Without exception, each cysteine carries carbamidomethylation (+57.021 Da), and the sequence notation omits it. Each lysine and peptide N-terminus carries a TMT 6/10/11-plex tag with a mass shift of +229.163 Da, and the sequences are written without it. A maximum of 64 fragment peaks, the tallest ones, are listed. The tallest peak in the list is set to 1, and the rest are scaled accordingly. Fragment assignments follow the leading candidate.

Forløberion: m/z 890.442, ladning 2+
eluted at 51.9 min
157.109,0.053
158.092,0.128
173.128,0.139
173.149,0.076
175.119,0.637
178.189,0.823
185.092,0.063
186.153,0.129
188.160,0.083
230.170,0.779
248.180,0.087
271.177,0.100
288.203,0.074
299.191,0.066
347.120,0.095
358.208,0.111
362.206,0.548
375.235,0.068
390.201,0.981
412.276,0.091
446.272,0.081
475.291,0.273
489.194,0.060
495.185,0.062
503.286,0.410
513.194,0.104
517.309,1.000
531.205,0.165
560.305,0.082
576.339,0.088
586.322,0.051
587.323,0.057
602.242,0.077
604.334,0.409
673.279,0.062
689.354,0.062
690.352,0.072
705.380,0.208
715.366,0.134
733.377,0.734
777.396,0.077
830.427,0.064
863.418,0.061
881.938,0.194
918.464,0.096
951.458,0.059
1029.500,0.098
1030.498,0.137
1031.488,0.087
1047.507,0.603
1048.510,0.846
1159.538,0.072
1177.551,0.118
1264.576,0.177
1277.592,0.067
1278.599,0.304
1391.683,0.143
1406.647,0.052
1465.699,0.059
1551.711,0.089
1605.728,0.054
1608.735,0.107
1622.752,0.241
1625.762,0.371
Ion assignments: 175.119 -> y1 +R, 288.203 -> y2 +I, 375.235 -> y3 +S, 446.272 -> y4 +A, 517.309 -> y5 +A, 863.418 -> y9, 1047.507 -> y11 +PS, 1277.592 -> y13 +TE, 390.201 -> b1 +C, 503.286 -> b2 +L, 604.334 -> b3 +T, 733.377 -> b4 +E, 830.427 -> b5 +P, 157.109 -> y1-H2O, 158.092 -> y1-NH3, 271.177 -> y2-NH3, 358.208 -> y3-NH3, 1029.500 -> y11-H2O, 586.322 -> b3-H2O, 715.366 -> b4-H2O, 362.206 -> a1, 475.291 -> a2, 576.339 -> a3, 705.380 -> a4, 185.092 -> internal PS, 347.120 -> internal SGSD, 531.205 -> internal PSSGSD, 230.170 -> whole tag
Rank 1: CLTEPSSGSDAASIR 99%
Modifications: only the fixed ones; Elemental formula: C69[13C]4H123N20[15N]O28S; Intensity explained: 60%; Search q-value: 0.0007; Protein: Very long-chain specific acyl-CoA dehydrogenase, mitochondrial (ACADVL, P49748); Organism: Homo sapiens; Cleavage: one end was not made by the enzyme

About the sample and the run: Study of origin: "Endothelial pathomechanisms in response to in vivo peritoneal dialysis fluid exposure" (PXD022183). Species: Homo sapiens. The digestion used trypsin. Fragmentation was carried out by HCD, with Q Exactive as the instrument.